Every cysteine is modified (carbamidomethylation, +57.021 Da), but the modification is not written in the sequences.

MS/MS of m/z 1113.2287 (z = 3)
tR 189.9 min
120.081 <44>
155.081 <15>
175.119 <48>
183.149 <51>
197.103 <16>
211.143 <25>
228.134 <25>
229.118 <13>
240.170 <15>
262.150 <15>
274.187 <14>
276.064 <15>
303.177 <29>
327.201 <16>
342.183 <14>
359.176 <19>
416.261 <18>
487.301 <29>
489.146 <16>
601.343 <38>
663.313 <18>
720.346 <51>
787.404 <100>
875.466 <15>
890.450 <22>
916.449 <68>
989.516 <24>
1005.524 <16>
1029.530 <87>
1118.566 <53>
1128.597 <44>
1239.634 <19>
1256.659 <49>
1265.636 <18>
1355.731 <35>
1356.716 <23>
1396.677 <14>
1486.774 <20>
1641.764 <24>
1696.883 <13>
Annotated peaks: 175.12: y1 +R, 303.18: y2 +Q, 416.26: y3 +I, 487.30: y4 +A, 601.34: y5 +N, 787.40: y7 +GE, 916.45: y8 +E, 1029.53: y9 +L, 1128.60: y10 +V, 1256.66: y11 +Q, 1355.73: y12 +V, 1486.77: y13 +M, 1696.88: y15 +PI, 720.35: b6, 890.45: b8 +GL, 989.52: b9 +V, 1118.57: b10 +E, 1265.64: b11 +F, 1396.68: b12 +M, 1641.76: b15 +TSG, 1239.63: y11-NH3, 197.10: b2-NH3, 155.08: int. GP, 183.15: int. PI-CO, 211.14: int. PI, 228.13: int. VQ, 229.12: int. VE, 327.20: int. VQV, 342.18: int. PIM, 359.18: int. MVQ, 120.08: Imm-F
Best match: GRPFFDGLVEFMTSGPIMVQVLEGENAIQR
Confidence: 0.99
Competing matches: none found
PTMs: none | Calculated mass: 3336.6635 Da | Backbone bonds with an ion: 19 of 29 | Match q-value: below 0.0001

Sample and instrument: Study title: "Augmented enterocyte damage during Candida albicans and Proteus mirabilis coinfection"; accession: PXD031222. Organisms in this study: Candida albicans and Proteus mirabilis HI4320. Digested with trypsin. Tandem mass spectra were obtained on Q Exactive HF.